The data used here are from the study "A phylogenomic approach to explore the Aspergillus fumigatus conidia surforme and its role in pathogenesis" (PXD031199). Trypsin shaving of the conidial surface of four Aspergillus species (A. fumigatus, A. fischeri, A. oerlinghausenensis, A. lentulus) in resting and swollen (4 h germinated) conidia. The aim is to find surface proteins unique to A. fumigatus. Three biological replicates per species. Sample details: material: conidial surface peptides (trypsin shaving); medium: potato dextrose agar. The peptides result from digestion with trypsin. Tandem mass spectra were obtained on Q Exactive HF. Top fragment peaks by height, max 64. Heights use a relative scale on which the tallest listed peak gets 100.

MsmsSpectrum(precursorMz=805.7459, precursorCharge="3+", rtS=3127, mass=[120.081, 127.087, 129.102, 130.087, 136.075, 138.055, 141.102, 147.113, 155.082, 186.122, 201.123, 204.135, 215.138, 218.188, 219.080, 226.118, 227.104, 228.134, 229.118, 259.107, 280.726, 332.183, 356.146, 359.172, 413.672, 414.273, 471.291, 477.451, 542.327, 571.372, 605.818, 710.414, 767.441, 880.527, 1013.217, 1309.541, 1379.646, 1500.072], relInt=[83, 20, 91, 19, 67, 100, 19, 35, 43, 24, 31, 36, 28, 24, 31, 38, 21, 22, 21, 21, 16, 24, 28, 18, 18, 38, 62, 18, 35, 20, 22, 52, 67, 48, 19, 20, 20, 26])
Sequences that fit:
- AM(+15.99)GEEFNDKGVDILLGPAAGPLGK (0.90)
Modified residues: oxidation on M2
Mass error: +0.3 ppm
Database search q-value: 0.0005
Observed mass: 2414.216 Da
Residues the ladder does not order: A1-M2, G3-D12, P17-A18, P21-L22
Annotation: y1 (147.113) | y2 (204.135) | y4 (414.273) | y5 (471.291) | y6 (542.327) | y8 (710.414) | y9 (767.441) | y10 (880.527) | b2 (219.080) | b12 (1309.541) | y1-H2O (129.102) | y1-NH3 (130.087) | y2-H2O (186.122) | b2-CH4SO (155.082) | GPA internal (226.118) | Imm-F (120.081)